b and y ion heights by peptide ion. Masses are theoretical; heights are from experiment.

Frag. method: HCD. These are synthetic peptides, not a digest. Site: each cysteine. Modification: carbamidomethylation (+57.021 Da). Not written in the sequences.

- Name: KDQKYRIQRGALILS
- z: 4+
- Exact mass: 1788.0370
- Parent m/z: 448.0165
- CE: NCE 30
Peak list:
(106.050,40%) [y1]; (219.134,10%) [y2];
(244.129,5%) [b2]; (406.235,1%) [b9^3+];
(448.921,8%) [b11^3+]; (486.616,61%) [b12^3+];
(515.979,6%) [y13^3+]; (524.311,100%) [b13^3+];
(562.005,12%) [b14^3+]; (608.849,3%) [b9^2+];
(637.360,1%) [b10^2+]; (672.878,3%) [b11^2+];
(709.436,3%) [y12^2+]; (729.420,83%) [b12^2+];
(773.465,3%) [y13^2+]; (785.962,52%) [b13^2+]
END

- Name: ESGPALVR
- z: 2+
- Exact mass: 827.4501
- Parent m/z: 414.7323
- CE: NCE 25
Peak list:
(175.119,23%) [y1]; (217.082,8%) [b2];
(274.187,83%) [y2]; (278.184,100%) [y5^2+];
(306.695,45%) [y6^2+]; (350.211,5%) [y7^2+];
(387.271,67%) [y3]; (458.309,52%) [y4];
(555.361,35%) [y5]; (612.383,56%) [y6];
(699.415,14%) [y7]
END

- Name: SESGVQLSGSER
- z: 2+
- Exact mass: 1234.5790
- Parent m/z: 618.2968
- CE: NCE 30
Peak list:
(175.119,23%) [y1]; (217.082,48%) [b2];
(304.114,8%) [b3]; (361.135,11%) [b4];
(388.698,7%) [y7^2+]; (448.215,21%) [y4];
(460.204,15%) [b5]; (510.259,7%) [y10^2+];
(535.247,55%) [y5]; (648.331,61%) [y6];
(776.390,100%) [y7]; (875.458,15%) [y8];
(932.480,31%) [y9]; (1019.512,49%) [y10]
END

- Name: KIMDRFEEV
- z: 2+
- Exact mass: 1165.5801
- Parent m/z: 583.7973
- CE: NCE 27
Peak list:
(118.086,3%) [y1]; (242.186,10%) [b2];
(247.129,3%) [y2]; (373.227,2%) [b3];
(376.171,1%) [y3]; (396.215,1%) [b6^2+];
(460.737,11%) [b7^2+]; (488.254,6%) [b4];
(519.750,1%) [y8^2+]; (523.240,1%) [y4];
(525.258,38%) [b8^2+]; (644.355,2%) [b5];
(679.341,10%) [y5]; (791.423,3%) [b6];
(794.368,13%) [y6]; (920.466,9%) [b7];
(925.408,100%) [y7]; (1038.492,55%) [y8];
(1049.508,6%) [b8]
END

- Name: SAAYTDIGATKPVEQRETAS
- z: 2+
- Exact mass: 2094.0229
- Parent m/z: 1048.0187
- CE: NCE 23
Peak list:
(159.076,1%) [b2]; (230.114,12%) [b3];
(393.177,9%) [b4]; (494.225,5%) [b5];
(563.278,5%) [y5]; (609.251,24%) [b6];
(687.355,6%) [y13^2+]; (691.337,20%) [y6];
(722.336,16%) [b7]; (743.897,40%) [y14^2+];
(779.357,9%) [b8]; (801.410,6%) [y15^2+];
(820.380,12%) [y7]; (844.934,4%) [b16^2+];
(850.394,11%) [b9]; (851.934,18%) [y16^2+];
(909.455,7%) [b17^2+]; (919.448,3%) [y8];
(933.466,16%) [y17^2+]; (951.442,7%) [b10];
(959.979,11%) [b18^2+]; (968.984,19%) [y18^2+];
(995.497,22%) [b19^2+]; (1004.503,6%) [y19^2+];
(1016.501,100%) [y9]; (1079.537,12%) [b11];
(1144.596,20%) [y10]; (1245.643,22%) [y11];
(1275.658,4%) [b13]; (1316.680,16%) [y12];
(1373.702,54%) [y13]; (1404.701,10%) [b14];
(1486.786,15%) [y14]; (1601.813,12%) [y15];
(1702.861,9%) [y16]
END

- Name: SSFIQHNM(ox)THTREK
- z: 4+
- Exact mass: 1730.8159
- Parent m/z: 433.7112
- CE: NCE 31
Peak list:
(147.113,16%) [y1]; (175.071,53%) [b2];
(322.140,4%) [b3]; (335.685,7%) [y5^2+];
(386.209,4%) [y6^2+]; (390.521,18%) [y9^3+];
(432.257,8%) [y3]; (459.727,5%) [y7^2+];
(470.902,44%) [y11^3+]; (516.748,27%) [y8^2+];
(519.925,62%) [y12^3+]; (529.244,4%) [b13^3+];
(533.304,32%) [y4]; (548.935,27%) [y13^3+];
(585.278,100%) [y9^2+]; (649.307,56%) [y10^2+];
(670.363,23%) [y5]; (705.849,47%) [y11^2+];
(771.411,10%) [y6]; (779.383,7%) [y12^2+];
(918.446,3%) [y7]; (1032.489,10%) [y8]
END